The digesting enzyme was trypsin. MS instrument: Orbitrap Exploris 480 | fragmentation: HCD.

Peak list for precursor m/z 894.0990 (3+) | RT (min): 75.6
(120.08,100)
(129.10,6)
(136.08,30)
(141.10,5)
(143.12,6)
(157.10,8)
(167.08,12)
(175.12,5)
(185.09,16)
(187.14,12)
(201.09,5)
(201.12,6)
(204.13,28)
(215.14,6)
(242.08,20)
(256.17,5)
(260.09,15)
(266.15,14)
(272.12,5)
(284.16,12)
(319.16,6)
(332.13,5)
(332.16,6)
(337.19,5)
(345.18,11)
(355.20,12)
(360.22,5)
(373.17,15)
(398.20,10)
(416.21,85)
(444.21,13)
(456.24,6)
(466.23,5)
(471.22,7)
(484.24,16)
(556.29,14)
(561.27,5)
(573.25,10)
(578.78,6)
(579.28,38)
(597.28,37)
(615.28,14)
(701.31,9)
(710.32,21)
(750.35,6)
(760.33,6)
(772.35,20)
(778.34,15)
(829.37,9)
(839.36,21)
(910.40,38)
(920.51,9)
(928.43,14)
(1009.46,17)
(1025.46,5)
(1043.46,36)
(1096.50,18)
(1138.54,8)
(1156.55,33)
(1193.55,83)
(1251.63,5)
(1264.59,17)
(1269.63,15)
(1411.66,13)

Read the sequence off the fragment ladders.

The precursor has m/z 894.0990 and charge 3+, which gives a neutral mass of 2679.275 Da.

y series (read from the C-terminus; start 19.018, water plus a proton):
y2 204.13: +185.11 = possibly G + K (order not shown)
y3 319.16: +115.03 = D
y4 416.21: +97.05 = P
y5 579.28: +163.07 = Y
y6 710.32: +131.04 = M
y7 839.36: +129.04 = E
y8 910.40: +71.04 = A
y9 1009.46: +99.06 = V
y10 1096.50: +87.04 = S
y11 1193.55: +97.05 = P
y12 1264.59: +71.04 = A
y13 1411.66: +147.07 = F
Subtracting the last y ion from MH+: 1268.62 = a gap that this step does not resolve

The b series is read from the N-terminus and starts from a proton (1.007):
b ion 260.09: +259.08 = possibly C(+57.02) + V, or M + Q (order not shown)
b ion 373.17: +113.08 = L/I
b ion 444.21: +71.04 = A
b ion 573.25: +129.04 = E
b ion 701.31: +128.06 = Q
b ion 772.35: +71.04 = A
b ion 829.37: +57.02 = G
b ion 928.43: +99.06 = V
b ion 1043.46: +115.03 = D
b ion 1156.55: +113.09 = L/I
b ion 1269.63: +113.08 = L/I

Sequence with mass gaps: (259.08 Da)LAEQAGVDLLFAPSVAEMYPD(185.11 Da). L is written for L/I.

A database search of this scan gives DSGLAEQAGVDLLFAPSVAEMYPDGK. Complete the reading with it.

DSG accounts for the 259.08 gap (calc. 259.080).
GK accounts for the 185.11 gap (calc. 185.116).
The whole peptide comes to 2679.274 Da, against 2679.275 measured.

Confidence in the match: 99%
Annotated peaks:
mz,ion
204.13,y2
319.16,y3
416.21,y4
579.28,y5
710.32,y6
839.36,y7
910.40,y8
1009.46,y9
1096.50,y10
1193.55,y11
597.28,y11^2
1264.59,y12
1411.66,y13
260.09,b3
373.17,b4
444.21,b5
573.25,b6
701.31,b7
772.35,b8
829.37,b9
928.43,b10
1043.46,b11
1156.55,b12
1269.63,b13
129.10,y1-H2O
398.20,y4-H2O
561.27,y5-H2O
242.08,b3-H2O
1025.46,b11-H2O
1138.54,b12-H2O
1251.63,b13-H2O
345.18,a4
157.10,int(GV)
167.08,int(PS-H2O)
185.09,int(PS)
201.09,int(AE)
266.15,int(PSV-H2O)
272.12,int(GVD)
284.16,int(PSV)
332.13,int(AEM)
355.20,int(APSV)
484.24,int(PSVAE)
615.28,int(PSVAEM)
120.08,Imm-F
136.08,Imm-Y